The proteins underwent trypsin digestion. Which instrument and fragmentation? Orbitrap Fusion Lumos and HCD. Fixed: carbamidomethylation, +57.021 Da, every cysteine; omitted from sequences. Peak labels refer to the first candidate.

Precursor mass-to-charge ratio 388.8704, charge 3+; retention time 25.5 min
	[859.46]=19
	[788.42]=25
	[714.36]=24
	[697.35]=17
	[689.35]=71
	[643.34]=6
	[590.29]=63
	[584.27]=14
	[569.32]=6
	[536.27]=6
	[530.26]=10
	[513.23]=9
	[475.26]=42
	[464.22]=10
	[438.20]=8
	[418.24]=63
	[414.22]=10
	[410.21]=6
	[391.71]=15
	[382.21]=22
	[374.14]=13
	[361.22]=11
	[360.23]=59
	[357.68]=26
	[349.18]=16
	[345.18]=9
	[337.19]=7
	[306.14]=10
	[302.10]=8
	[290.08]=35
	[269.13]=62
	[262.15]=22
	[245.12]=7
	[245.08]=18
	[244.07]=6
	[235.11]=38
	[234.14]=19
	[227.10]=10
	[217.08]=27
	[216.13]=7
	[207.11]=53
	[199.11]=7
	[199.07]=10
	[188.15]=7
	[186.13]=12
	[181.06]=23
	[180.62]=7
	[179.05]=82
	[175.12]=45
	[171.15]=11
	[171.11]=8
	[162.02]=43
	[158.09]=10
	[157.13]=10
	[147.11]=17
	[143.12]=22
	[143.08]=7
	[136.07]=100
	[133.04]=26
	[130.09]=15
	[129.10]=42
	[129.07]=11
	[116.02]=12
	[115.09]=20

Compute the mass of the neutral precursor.
1163.589 Da, where the mass equals 3 times (m/z − 1.00728).

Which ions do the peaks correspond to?
175.12 is y1 +R | 360.23 is y3 +GK | 180.62 is y3++ | 475.26 is y4 +D | 590.29 is y5 +D | 689.35 is y6 +V | 345.18 is y6++ | 788.42 is y7 +V | 859.46 is y8 +A | 143.08 is b2 +AA | 306.14 is b3 +Y | 158.09 is y1-NH3 | 115.09 is a2 | 136.07 is immonium Y

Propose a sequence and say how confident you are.
AAYAVVDDGKR (prob. 99%)

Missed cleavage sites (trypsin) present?
Missed cleavage count: 1; located after K10.

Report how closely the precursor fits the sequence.
Using the theoretical m/z of 388.8718, one obtains an error of -3.5 ppm.